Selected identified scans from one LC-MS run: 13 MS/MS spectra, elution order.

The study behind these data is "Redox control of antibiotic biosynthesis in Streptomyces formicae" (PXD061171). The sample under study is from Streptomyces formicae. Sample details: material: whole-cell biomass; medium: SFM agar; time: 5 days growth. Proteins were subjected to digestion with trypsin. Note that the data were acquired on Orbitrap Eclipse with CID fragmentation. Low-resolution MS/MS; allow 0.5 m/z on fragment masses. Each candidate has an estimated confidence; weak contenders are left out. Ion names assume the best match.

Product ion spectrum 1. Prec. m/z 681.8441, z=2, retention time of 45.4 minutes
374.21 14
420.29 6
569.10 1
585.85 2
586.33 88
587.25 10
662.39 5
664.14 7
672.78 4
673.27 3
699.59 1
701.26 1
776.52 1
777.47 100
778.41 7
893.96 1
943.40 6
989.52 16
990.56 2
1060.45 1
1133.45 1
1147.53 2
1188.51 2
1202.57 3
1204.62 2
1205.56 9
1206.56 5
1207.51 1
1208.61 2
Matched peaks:
y3 +AQR	374.21
y5 +PD	586.33
y8 +LED	943.40
b1 +(tmtpro)-D	420.29
b3 +LE	662.39
b4 +D	777.47
b6 +PD	989.52
precursor-H2O^2	672.78
y5+i	587.25
b4+i	778.41
b6+i	990.56
Peptide call: (tmtpro)-DLEDPDAQR, probability 0.99
Matched intensity: 85% | From protein: Methyl-accepting chemotaxis protein (KY5_7276c, A0A291QLE2)

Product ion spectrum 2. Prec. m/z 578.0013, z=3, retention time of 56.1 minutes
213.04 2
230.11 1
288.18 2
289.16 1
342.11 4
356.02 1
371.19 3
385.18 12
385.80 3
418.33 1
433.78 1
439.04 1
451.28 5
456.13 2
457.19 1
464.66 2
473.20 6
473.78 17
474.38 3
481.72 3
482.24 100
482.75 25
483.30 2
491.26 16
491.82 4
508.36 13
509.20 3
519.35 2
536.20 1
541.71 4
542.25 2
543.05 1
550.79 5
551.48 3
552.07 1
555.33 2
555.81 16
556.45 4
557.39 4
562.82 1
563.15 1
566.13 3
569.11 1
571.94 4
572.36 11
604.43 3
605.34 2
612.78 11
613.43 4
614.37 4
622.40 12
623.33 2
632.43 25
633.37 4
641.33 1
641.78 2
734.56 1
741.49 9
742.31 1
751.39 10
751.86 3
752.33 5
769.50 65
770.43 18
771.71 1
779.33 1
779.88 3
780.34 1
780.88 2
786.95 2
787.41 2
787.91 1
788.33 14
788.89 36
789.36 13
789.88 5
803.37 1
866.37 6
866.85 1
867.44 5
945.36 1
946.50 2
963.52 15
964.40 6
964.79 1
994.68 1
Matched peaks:
y1 +K(tmtpro)	451.28
y2 +G	508.36
y3 +N	622.40
y4 +E	751.39
y5 +D	866.37
y6 +P	963.52
y6^2	482.24
y7^2 +H	550.79
b2 +(tmtpro)-LT	519.35
b3 +L	632.43
b4 +H	769.50
b4^2	385.18
b7^2 +PDE	555.81
b8^2 +N	612.78
a4	741.49
b6^2 or a2	491.26
precursor-H2O^3	572.36
y2+i	509.20
y3+i	623.33
b3+i	633.37
b4+i	770.43
y6+i	964.40
Peptide call: (tmtpro)-LTLHPDENGK(tmtpro), probability 0.99
Matched intensity: 60% | From protein: PKS cyclase/dehydratase (KY5_6666c, A0A291QJP1)

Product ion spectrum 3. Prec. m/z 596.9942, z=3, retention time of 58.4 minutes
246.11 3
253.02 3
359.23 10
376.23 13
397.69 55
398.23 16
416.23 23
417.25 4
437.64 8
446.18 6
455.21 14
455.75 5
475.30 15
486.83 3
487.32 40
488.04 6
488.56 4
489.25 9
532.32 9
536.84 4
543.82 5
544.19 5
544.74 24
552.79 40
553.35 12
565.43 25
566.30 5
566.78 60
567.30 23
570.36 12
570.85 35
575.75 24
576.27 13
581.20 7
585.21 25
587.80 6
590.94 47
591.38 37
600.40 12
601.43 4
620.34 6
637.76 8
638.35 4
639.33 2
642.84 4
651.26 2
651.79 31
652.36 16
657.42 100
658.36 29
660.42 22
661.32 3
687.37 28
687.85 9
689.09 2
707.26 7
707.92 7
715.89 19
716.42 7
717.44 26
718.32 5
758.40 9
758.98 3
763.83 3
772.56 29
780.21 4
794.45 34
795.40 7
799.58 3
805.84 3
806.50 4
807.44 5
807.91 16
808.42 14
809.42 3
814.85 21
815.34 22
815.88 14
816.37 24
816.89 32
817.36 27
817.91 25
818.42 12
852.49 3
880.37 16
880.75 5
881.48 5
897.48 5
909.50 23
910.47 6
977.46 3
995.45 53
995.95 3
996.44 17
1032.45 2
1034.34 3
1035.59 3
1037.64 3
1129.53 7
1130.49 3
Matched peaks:
y2 +AR	246.11
y3 +L	359.23
y4 +G	416.23
y5 +A	487.32
y6 +L	600.40
y7 +G	657.42
y8 +H	794.45
y8^2	397.69
y9 +D	909.50
y9^2	455.21
y10^2 +Y	536.84
y11 +G	1129.53
y11^2	565.43
b1 +(tmtpro)-A	376.23
b2 +V	475.30
b3 +G	532.32
b4 +Q	660.42
b5 +G	717.44
b6 +Y	880.37
b7 +D	995.45
b8^2 +H	566.78
b10^2 +GL	651.79
b11^2 +A	687.37
b12^2 +G	715.89
b13^2 +L	772.56
b14^2 +A	807.91
b7-H2O	977.46
b7-H2O^2	489.25
a6	852.49
precursor-H2O^3	590.94
y4+i	417.25
y6+i	601.43
y7+i	658.36
b4+i	661.32
b5+i	718.32
y8+i	795.40
y9+i	910.47
y11+i	1130.49
Peptide call: (tmtpro)-AVGQGYDHGLAGLAR, probability 0.99
Matched intensity: 54% | From protein: DNA polymerase III epsilon subunit (KY5_2824, A0A291Q889)

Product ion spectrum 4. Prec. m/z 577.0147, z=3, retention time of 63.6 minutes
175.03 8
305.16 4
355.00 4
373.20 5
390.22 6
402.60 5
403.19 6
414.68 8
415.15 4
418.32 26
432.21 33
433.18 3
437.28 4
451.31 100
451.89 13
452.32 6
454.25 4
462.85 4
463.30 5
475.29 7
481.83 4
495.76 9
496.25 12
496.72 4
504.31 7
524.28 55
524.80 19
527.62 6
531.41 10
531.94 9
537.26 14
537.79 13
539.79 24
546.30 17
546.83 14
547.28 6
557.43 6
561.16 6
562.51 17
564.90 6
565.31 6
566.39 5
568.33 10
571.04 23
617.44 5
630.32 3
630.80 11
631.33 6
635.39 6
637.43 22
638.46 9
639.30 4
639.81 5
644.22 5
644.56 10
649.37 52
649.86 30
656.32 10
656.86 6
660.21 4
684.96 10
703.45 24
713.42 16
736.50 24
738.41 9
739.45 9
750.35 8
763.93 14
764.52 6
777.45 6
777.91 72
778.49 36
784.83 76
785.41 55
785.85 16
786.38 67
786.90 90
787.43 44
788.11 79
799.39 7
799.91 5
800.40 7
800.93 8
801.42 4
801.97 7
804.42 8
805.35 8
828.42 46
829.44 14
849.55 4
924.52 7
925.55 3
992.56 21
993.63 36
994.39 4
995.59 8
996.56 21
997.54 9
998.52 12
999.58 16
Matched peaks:
y1 +R	175.03
y4 +AGE	432.21
y5 +E	561.16
y6 +V	660.21
y8 +PA	828.42
y8^2	414.68
y12^2	656.32
b1 +(tmtpro)-I	418.32
b2 +I	531.41
b3 +L	644.56
b5^2 +TR	451.31
b6 +P	998.52
b9^2 +AVE	649.37
b10^2 +A	684.96
b11^2 +G	713.42
b12^2 +E	777.91
a1	390.22
precursor-H2O^3	571.04
y4+i	433.18
y8+i	829.44
Peptide call: (tmtpro)-IILTRPAVEAGER, probability 0.99
Matched intensity: 28%

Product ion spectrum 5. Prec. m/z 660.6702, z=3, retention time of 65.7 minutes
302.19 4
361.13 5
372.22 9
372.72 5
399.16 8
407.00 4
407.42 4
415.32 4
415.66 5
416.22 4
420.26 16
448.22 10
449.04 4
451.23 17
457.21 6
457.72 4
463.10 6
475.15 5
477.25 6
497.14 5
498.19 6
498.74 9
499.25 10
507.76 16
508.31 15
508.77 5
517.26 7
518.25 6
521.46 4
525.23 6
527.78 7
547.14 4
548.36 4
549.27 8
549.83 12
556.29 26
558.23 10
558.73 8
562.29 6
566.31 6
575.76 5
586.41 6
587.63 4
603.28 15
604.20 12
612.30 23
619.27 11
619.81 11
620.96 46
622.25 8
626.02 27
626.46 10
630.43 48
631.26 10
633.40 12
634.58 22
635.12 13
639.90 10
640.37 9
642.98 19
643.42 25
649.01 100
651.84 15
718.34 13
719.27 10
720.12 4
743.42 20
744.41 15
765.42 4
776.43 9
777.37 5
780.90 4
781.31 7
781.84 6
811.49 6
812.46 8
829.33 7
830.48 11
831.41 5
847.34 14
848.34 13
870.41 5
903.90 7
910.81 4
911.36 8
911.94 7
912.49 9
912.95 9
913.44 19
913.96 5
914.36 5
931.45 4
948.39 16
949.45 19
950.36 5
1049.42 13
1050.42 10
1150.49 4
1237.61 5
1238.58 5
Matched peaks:
y3 +SHR	399.16
y5 +GF	603.28
y6 +D	718.34
y7 +E	847.34
y8 +T	948.39
y9 +T	1049.42
y9^2	525.23
y10 +T	1150.49
y10^2	575.76
y11 +S	1237.61
y11^2	619.27
y14^2 +PLL	780.90
b1 +(tmtpro)-D	420.26
b2 +P	517.26
b3 +L	630.43
b4 +L	743.42
b5 +S	830.48
y7-H2O	829.33
b2-H2O	499.25
b3-H2O	612.30
b5-H2O	812.46
b6-H2O	913.44
b7-H2O^2	507.76
b3+i	631.26
b5+i	831.41
y9+i	1050.42
Peptide call: (tmtpro)-DPLLSTTTEDGFSHR, probability 0.99
Matched intensity: 30% | From protein: HTH domain of SpoOJ/ParA/ParB/repB family protein (KY5_1692, A0A291Q4K7)

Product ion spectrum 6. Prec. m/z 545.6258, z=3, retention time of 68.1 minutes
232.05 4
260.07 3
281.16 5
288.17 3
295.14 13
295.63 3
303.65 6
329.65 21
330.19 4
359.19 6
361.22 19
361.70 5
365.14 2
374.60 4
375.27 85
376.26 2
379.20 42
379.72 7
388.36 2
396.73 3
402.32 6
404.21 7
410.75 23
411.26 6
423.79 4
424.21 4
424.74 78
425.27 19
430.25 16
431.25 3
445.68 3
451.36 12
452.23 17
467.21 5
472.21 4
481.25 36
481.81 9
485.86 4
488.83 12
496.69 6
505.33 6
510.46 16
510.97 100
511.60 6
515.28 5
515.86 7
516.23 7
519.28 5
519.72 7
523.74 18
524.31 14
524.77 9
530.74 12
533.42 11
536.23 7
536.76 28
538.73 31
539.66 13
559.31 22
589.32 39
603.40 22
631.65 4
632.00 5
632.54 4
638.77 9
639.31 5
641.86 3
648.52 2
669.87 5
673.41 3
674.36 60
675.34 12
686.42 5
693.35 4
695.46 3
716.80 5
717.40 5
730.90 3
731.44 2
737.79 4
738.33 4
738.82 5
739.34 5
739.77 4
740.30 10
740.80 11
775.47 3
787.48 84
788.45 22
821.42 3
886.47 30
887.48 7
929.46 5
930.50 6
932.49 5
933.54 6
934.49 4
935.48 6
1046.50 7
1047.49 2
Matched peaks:
y2 +LR	288.17
y3 +A	359.19
y4 +A	430.25
y5 +E	559.31
y7 +LD	787.48
y8 +V	886.47
y9 +C(cam)	1046.50
y9^2	523.74
b1 +(tmtpro)-F	452.23
b2 +H	589.32
b2^2	295.14
b3^2 +C(cam)	375.27
b4^2 +V	424.74
b5^2 +L	481.25
b6^2 +D	538.73
b7^2 +E	603.40
b8^2 +A	638.77
b10^2 +AL	730.90
y6 or b9^2	674.36
y4+i	431.25
y7+i	788.45
y8+i	887.48
y9+i	1047.49
Peptide call: (tmtpro)-FHC(cam)VLDEAALR, probability 0.99
Matched intensity: 48% | From protein: Putative DNA-binding protein (KY5_4436, A0A291QD93)

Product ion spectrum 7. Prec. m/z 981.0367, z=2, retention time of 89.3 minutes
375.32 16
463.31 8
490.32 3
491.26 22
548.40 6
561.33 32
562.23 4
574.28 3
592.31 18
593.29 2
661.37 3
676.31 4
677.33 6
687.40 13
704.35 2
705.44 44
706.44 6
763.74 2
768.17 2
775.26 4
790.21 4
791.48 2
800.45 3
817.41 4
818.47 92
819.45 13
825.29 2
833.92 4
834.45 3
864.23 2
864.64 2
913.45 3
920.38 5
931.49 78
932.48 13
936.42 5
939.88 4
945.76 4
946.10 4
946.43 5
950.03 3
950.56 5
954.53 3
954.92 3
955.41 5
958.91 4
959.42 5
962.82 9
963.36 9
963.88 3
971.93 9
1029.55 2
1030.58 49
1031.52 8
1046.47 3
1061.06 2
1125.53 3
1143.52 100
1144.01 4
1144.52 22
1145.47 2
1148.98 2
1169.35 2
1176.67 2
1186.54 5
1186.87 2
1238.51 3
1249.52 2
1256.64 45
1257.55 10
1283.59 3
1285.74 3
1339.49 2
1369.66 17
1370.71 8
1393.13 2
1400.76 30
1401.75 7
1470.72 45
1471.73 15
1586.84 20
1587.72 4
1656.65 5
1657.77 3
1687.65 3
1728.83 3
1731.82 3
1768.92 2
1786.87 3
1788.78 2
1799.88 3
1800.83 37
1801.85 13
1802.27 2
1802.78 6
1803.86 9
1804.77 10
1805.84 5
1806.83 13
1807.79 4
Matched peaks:
y3 +TVR	375.32
y4 +D	490.32
y5 +A	561.33
y6 +D	676.31
y9 +GVV	931.49
y10 +D	1046.47
y11 +P	1143.52
y12 +L	1256.64
y13 +I	1369.66
y14 +T	1470.72
b1 +(tmtpro)-W	491.26
b2 +T	592.31
b3 +I	705.44
b4 +L	818.47
b6 +PD	1030.58
b8 +GV	1186.54
b9 +V	1285.74
b10 +D	1400.76
b12 +AD	1586.84
b14 +TV	1786.87
y9-H2O	913.45
y10-NH3	1029.55
y11-H2O	1125.53
b2-H2O	574.28
b3-H2O	687.40
b4-H2O	800.45
b14-H2O	1768.92
a1	463.31
a3	677.33
precursor-H2O^2	971.93
y5+i	562.23
b2+i	593.29
b3+i	706.44
b4+i	819.45
y9+i	932.48
b6+i	1031.52
y12+i	1257.55
y13+i	1370.71
b10+i	1401.75
b12+i	1587.72
Peptide call: (tmtpro)-WTILPDGVVDADTVR, probability 0.99
Matched intensity: 71% | From protein: Uncharacterized protein (KY5_0716, A0A291Q2N8)

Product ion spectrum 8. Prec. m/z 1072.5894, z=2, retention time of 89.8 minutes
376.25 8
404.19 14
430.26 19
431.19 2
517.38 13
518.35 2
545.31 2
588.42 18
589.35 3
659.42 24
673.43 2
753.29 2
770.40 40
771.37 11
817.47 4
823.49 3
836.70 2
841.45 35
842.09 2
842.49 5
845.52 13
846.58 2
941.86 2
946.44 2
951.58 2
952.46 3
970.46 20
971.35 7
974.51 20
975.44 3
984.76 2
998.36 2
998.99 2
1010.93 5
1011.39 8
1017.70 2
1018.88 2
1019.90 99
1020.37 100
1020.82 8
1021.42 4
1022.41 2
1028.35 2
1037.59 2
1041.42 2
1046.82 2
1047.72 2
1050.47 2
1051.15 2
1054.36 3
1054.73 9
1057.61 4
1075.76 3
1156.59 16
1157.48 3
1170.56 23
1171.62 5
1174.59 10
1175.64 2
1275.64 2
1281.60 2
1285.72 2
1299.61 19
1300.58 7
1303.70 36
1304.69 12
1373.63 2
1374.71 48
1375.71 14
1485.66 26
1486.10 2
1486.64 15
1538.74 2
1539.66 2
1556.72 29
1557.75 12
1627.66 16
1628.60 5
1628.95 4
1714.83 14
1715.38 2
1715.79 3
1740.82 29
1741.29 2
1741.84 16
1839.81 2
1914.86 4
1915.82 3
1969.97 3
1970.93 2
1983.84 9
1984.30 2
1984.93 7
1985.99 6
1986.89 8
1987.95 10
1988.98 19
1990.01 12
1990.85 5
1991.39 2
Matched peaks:
y4	430.26
y5 +D	545.31
y7 +GA	673.43
y8 +P	770.40
y9 +A	841.45
y10 +E	970.46
y12 +TV	1170.56
y13 +E	1299.61
y14 +W	1485.66
y15 +A	1556.72
y16 +A	1627.66
y17 +L	1740.82
b1 +(tmtpro)-V	404.19
b2 +L	517.38
b3 +A	588.42
b4 +A	659.42
b5 +W	845.52
b6 +E	974.51
b8 +TV	1174.59
b9 +E	1303.70
b10 +A	1374.71
b14	1714.83
b17 +GVV	1969.97
y8-NH3	753.29
y9-H2O	823.49
y10-H2O	952.46
y13-H2O	1281.60
y15-H2O	1538.74
b7-H2O	1057.61
b8-H2O	1156.59
b9-H2O	1285.72
a1	376.25
a5	817.47
y4+i	431.19
b2+i	518.35
b3+i	589.35
y8+i	771.37
b5+i	846.58
y10+i	971.35
b6+i	975.44
b8-H2O+i	1157.48
y12+i	1171.62
b8+i	1175.64
y13+i	1300.58
b9+i	1304.69
b10+i	1375.71
y15+i	1557.75
y16+i	1628.60
b17+i	1970.93
Peptide call: (tmtpro)-VLAAWETVEAPGADGVVR, probability 0.99
Matched intensity: 60% | From protein: Malto-oligosyltrehalose trehalohydrolase (KY5_6305c, A0A291QIP3)

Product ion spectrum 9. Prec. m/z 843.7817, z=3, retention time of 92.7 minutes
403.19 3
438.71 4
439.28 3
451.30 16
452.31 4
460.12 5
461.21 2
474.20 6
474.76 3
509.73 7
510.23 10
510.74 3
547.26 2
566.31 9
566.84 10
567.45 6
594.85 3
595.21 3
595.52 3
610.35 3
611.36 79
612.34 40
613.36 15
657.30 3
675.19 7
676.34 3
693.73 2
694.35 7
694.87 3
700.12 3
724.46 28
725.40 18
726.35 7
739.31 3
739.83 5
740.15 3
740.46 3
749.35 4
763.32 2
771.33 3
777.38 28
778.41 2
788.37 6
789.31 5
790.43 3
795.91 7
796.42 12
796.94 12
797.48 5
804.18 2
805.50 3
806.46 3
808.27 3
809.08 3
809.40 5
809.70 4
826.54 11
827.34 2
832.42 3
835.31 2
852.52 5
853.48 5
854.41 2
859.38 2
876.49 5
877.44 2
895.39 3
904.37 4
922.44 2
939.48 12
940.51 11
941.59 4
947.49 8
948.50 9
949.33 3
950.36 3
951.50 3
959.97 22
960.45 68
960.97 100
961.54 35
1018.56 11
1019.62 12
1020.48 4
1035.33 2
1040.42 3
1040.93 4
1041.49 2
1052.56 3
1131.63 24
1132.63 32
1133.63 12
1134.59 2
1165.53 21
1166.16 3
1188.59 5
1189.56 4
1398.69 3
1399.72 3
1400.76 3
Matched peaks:
y1 +K(tmtpro)	451.30
y2 +C(cam)	611.36
y3 +I	724.46
y4 +Q	852.52
y5 +S	939.48
y6 +L	1052.56
y9 +GC(cam)E	1398.69
b5	805.50
b6 +A	876.49
b7 +A	947.49
b8 +A	1018.56
b9 +I	1131.63
b9^2	566.31
b10 +G	1188.59
b16^2	960.45
b5-NH3	788.37
a5	777.38
y1+i	452.31
y2+i	612.34
b6+i	877.44
b10+i	1189.56
y9+i	1399.72
Peptide call: (tmtpro)-TAQEAAAAIGC(cam)ELSQIC(cam)K(tmtpro), probability 0.99
Matched intensity: 39% | From protein: YbaK/aminoacyl-tRNA synthetase-associated domain-containing protein (KY5_3358, A0A291QA28)

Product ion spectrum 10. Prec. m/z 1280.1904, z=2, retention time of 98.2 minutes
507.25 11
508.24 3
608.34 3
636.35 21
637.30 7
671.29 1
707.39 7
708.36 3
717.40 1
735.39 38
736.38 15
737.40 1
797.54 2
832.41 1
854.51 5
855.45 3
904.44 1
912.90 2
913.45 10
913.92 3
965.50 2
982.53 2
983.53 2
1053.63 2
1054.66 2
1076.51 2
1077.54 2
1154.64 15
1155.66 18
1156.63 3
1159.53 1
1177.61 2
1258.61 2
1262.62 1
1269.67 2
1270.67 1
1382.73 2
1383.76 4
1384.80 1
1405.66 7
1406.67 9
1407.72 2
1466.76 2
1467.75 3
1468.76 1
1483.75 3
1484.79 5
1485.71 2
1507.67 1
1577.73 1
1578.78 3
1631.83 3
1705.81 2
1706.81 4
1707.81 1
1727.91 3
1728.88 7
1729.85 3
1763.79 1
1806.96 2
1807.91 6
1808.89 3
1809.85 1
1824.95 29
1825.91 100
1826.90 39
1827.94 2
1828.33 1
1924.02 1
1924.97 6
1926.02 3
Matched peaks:
y8	854.51
y9 +Q	982.53
y10 +A	1053.63
y11 +T	1154.64
y13 +LD	1382.73
y14 +T	1483.75
y16 +PF	1727.91
y17 +P	1824.95
y17^2	913.45
b2 +(tmtpro)-SD	507.25
b3 +E	636.35
b4 +V	735.39
b7 +PPF	1076.51
b8 +T	1177.61
b10 +LD	1405.66
b13 +TAQ	1705.81
y17-NH3	1807.91
b4-H2O	717.40
a3	608.34
a4	707.39
b2+i	508.24
b3+i	637.30
b4+i	736.38
y8+i	855.45
b7+i	1077.54
y17-NH3+i	1808.89
Peptide call: (tmtpro)-SDEVPPFTLDTAQGPLLDALR, probability 0.99
Matched intensity: 44% | From protein: DUF2252 domain-containing protein (KY5_2043, A0A291Q5P5)

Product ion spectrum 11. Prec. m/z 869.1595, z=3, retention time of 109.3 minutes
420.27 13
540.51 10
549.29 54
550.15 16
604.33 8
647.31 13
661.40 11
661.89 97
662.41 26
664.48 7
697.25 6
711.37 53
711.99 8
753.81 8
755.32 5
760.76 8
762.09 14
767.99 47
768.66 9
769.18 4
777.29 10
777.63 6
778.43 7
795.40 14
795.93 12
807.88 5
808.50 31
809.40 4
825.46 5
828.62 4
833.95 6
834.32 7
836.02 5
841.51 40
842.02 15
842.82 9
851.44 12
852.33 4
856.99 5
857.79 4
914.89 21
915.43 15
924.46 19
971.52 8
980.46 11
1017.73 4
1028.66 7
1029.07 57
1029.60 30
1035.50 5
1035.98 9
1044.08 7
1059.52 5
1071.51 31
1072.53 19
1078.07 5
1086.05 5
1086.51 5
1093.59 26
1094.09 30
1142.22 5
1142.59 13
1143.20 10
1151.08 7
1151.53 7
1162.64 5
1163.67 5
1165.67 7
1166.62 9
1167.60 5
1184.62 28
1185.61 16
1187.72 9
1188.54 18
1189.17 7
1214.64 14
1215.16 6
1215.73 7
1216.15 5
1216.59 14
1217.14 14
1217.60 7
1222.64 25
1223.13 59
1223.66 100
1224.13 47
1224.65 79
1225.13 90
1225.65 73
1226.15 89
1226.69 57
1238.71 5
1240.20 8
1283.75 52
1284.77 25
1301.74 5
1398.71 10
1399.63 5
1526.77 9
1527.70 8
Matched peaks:
y4	549.29
y5 +D	664.48
y6 +I	777.29
y7 +F	924.46
y8 +F	1071.51
y9 +L	1184.62
y10 +V	1283.75
y11 +D	1398.71
y12 +Q	1526.77
y13^2 +K(tmtpro)	980.46
y14^2 +Q	1044.08
y15^2 +V	1094.09
b1 +(tmtpro)-D	420.27
b3 +VQ	647.31
b4^2 +K(tmtpro)	540.51
b5^2 +Q	604.33
b6^2 +D	661.89
b7^2 +V	711.37
b8^2 +L	767.99
b9^2 +F	841.51
b10^2 +F	914.89
b12^2 +ID	1029.07
b13^2 +N	1086.05
b14^2 +I	1142.59
b15^2 +F	1216.59
y4+i	550.15
y8+i	1072.53
y9+i	1185.61
y10+i	1284.77
y11+i	1399.63
y12+i	1527.70
Peptide call: (tmtpro)-DVQK(tmtpro)QDVLFFIDNIFR, probability 0.99
Matched intensity: 39% | From protein: ATP synthase subunit beta (atpD, A0ABY3WJ22)

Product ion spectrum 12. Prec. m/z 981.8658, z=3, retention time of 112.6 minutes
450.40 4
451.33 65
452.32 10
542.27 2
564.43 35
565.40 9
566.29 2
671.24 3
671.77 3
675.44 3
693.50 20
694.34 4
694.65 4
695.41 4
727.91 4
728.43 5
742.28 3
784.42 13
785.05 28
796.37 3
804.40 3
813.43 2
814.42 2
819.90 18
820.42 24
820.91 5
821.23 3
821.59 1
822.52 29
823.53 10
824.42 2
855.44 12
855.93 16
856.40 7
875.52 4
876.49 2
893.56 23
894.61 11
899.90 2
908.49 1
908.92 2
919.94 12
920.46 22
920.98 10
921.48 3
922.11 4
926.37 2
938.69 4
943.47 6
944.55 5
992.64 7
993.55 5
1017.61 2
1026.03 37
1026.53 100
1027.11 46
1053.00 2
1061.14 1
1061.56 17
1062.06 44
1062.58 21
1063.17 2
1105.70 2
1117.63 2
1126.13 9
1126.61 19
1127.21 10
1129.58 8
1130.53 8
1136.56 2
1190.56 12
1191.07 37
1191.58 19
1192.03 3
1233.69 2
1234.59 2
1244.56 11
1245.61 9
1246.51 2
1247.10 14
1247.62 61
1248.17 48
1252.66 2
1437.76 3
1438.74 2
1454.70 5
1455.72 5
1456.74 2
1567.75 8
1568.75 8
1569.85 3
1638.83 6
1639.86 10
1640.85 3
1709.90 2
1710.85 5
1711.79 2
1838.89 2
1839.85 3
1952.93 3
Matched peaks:
y1 +K(tmtpro)	451.33
y2 +I	564.43
y3 +E	693.50
y4 +E	822.52
y5 +A	893.56
y6 +V	992.64
y7 +L	1105.70
b3 +(tmtpro)-NFE	695.41
b4 +T	796.37
b5 +F	943.47
b7 +GE	1129.58
b8 +D	1244.56
b10 +PL	1454.70
b10^2	727.91
b11 +L	1567.75
b11^2	784.42
b12 +A	1638.83
b12^2	820.42
b13 +A	1709.90
b13^2	855.93
b14 +E	1838.89
b14^2	920.46
b16^2 +LV	1026.53
b17^2 +A	1061.56
b18^2 +E	1126.13
b19^2 +E	1191.07
b20^2 +I	1247.62
y3-H2O	675.44
y4-H2O	804.40
y5-H2O	875.52
b10-NH3	1437.76
y1+i	452.32
y2+i	565.40
y3+i	694.34
y4+i	823.53
y5-H2O+i	876.49
y5+i	894.61
y6+i	993.55
b8+i	1245.61
b10-NH3+i	1438.74
b10+i	1455.72
b11+i	1568.75
Peptide call: (tmtpro)-NFETFGEDPLLAAELVAEEIK(tmtpro), probability 0.99
Matched intensity: 57% | From protein: Beta-glucosidase (KY5_1020c, A0A291Q3E8)

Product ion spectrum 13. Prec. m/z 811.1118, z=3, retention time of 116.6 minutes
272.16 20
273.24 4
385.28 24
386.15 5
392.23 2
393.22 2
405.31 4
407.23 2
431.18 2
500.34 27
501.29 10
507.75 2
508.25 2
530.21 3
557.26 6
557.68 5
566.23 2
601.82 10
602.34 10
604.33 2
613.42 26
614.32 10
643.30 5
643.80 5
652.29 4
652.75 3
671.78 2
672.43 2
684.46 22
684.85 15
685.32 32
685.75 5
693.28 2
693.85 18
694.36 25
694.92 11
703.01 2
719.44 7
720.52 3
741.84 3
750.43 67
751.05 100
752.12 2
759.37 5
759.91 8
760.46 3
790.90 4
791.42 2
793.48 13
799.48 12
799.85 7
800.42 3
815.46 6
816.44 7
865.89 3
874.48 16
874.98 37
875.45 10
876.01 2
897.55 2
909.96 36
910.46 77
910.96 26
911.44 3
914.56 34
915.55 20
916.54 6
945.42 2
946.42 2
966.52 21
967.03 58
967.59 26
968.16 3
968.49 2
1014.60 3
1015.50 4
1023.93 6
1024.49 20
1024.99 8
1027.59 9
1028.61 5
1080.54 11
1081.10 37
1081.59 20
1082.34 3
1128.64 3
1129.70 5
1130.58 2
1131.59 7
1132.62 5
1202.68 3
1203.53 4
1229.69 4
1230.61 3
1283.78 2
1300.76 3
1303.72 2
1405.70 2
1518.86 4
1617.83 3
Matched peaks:
y2 +PR	272.16
y3 +L	385.28
y4 +D	500.34
y5 +L	613.42
y6 +A	684.46
y7 +M	815.46
y8 +V	914.56
y9 +I	1027.59
y10 +T	1128.64
y11 +T	1229.69
y12 +A	1300.76
b2 +(tmtpro)-WI	604.33
b3 +D	719.44
b4 +P	816.44
b7 +ESV	1131.59
b8 +A	1202.68
b8^2	601.82
b9 +T	1303.72
b11^2 +TI	759.91
b13^2 +VM	874.48
b14^2 +A	910.46
b15^2 +L	967.03
b16^2 +D	1024.49
b17^2 +L	1080.54
y8-NH3	897.55
y12-NH3	1283.78
b6-H2O	1014.60
b10-H2O^2	693.85
b11-H2O^2	750.43
y15-H2O^2 or b4-NH3	799.48
y3+i	386.15
y4+i	501.29
y5+i	614.32
b3+i	720.52
y8+i	915.55
y9+i	1028.61
b7+i	1132.62
y11+i	1230.61
Peptide call: (tmtpro)-WIDPESVATTIVMALDLPR, probability 0.99
Matched intensity: 50% | From protein: L-fuco-beta-pyranose dehydrogenase (KY5_5650, A0A291QGI6)